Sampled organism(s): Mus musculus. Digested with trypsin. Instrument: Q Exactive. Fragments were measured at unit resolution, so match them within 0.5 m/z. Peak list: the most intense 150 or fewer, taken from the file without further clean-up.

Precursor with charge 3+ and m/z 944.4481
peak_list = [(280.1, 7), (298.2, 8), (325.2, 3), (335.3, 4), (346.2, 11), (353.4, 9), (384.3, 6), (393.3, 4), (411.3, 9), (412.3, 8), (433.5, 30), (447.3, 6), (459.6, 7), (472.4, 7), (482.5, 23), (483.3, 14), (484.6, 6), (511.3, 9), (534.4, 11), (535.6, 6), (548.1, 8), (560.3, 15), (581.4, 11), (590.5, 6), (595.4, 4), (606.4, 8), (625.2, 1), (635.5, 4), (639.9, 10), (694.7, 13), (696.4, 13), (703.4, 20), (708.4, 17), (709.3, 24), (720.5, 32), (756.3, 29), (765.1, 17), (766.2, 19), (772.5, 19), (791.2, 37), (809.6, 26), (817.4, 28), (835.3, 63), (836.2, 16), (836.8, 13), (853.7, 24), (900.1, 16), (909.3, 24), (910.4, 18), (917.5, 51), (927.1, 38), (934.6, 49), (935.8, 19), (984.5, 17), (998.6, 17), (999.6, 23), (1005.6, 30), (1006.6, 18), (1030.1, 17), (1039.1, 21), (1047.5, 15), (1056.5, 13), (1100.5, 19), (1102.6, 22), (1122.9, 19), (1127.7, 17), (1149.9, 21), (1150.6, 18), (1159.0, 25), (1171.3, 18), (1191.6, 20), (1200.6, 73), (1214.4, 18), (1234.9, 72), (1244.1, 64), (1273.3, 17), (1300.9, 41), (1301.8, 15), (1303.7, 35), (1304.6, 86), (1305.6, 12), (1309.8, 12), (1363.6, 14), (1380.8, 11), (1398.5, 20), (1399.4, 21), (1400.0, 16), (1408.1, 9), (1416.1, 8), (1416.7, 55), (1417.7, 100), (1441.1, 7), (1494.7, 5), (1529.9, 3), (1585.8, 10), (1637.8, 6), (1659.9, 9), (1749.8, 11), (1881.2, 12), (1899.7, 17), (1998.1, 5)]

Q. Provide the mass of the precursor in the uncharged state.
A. 2830.322 Da, the result of (m/z minus 1.00728) times 3.

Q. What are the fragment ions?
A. {"346.2": "y3 or b3-H2O", "534.4": "y5", "703.4": "y6-NH3", "708.4": "y13++", "709.3": "b12++", "720.5": "y6", "765.1": "y14++", "817.4": "y7-H2O", "835.3": "y7", "836.2": "y7 isotope", "917.5": "y17++", "934.6": "y8", "998.6": "b8", "1005.6": "y9", "1006.6": "y9 isotope", "1056.5": "b19++", "1127.7": "y20++", "1149.9": "b20++", "1234.9": "y22++", "1300.9": "b23++", "1303.7": "b11", "1416.7": "b12"}

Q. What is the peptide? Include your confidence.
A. EFSLTC(+57.02)M(+15.99)ITGFLPAEIAVDWTSNGR (99%)

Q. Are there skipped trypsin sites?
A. There are none.